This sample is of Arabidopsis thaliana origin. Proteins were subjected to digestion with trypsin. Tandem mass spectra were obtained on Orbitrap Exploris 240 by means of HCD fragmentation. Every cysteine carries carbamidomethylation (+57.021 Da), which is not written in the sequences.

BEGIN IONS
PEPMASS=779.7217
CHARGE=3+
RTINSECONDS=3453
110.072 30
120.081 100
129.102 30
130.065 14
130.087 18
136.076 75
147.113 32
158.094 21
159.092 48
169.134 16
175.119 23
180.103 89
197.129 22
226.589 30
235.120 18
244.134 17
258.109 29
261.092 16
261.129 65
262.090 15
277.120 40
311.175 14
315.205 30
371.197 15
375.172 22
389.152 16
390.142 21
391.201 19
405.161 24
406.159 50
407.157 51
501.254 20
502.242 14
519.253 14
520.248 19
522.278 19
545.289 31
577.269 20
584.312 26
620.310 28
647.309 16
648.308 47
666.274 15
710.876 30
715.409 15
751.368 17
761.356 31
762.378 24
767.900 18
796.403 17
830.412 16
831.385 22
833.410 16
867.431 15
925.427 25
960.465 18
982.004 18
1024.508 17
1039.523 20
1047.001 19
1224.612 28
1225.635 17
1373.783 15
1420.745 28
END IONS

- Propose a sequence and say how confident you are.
  - LM(ox)NPSLMNPVSLVENHPLCR 99%

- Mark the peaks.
  b2: 261.13
y4: 545.29
y12^2: 710.88
immonium H: 110.07
y10: 1224.61
y12: 1420.75
y7: 925.43
y1: 175.12
b2-CH4SO: 197.13
b3: 375.17
y1-NH3: 158.09
y13^2: 767.90
y17^2: 982.00
y6: 796.40
y8: 1024.51
y14^2: 833.41
b3-CH4SO: 311.18

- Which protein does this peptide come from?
  Translocase of chloroplast 159, chloroplastic (TOC159, O81283), residues 1022 to 1041; it is shared, with other genes numbering 4.

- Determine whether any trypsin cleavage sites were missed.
  None were missed.

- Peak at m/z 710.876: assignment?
  Ion: y12^2. m/z: 710.876. Corresponds to the last 12 residues (PVSLVENHPLCR), charge 2+.